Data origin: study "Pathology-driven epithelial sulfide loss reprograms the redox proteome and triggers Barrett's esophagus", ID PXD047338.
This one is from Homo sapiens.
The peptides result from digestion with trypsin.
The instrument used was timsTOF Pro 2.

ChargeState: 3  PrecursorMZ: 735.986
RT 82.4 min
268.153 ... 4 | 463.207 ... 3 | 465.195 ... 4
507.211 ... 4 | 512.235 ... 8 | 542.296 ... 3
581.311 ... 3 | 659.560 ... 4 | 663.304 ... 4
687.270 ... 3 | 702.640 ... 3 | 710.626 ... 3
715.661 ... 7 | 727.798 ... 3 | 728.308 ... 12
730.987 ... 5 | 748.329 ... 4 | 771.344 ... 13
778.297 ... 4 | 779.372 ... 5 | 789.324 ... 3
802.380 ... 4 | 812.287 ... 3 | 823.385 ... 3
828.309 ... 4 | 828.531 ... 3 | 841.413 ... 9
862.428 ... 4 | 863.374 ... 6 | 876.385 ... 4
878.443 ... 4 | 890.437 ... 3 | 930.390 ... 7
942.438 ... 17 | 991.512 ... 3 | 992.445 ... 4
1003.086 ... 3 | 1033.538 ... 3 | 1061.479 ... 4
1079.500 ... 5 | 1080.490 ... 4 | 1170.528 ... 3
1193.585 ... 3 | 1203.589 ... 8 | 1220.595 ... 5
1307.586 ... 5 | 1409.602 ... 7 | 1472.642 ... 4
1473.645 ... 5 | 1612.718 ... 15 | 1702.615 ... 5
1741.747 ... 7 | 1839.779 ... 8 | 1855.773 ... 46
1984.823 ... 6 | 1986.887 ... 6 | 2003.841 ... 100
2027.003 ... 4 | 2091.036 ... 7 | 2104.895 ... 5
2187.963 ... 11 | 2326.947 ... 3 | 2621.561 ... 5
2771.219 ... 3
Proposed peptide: TTFDEAM(+31.99)ADLHTLSEDSYK
Probability: 0.90
Mods: dioxidation on M7 | Molecular formula: C93H140N22O38S | Bonds covered: 11 of 18 | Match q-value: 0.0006 | Protein: 14-3-3 protein sigma (SFN, P31947) | Stretches of unproven order: F3-D4, D9-L10, T12-L13, S14-E15, D16-K19
Matched peaks: y8-NH3(2+) = 463.207 | b4 = 465.195 | y4 = 512.235 | y6 = 728.308 | y13(2+) = 771.344 | y7-H2O = 823.385 | b7 = 828.309 | y8 = 942.438 | y9-H2O = 1061.479 | y9 = 1079.500 | y11 = 1307.586 | y14 = 1612.718 | y15 = 1741.747 | y16-NH3 = 1839.779 | y17 = 2003.841 | y18 = 2104.895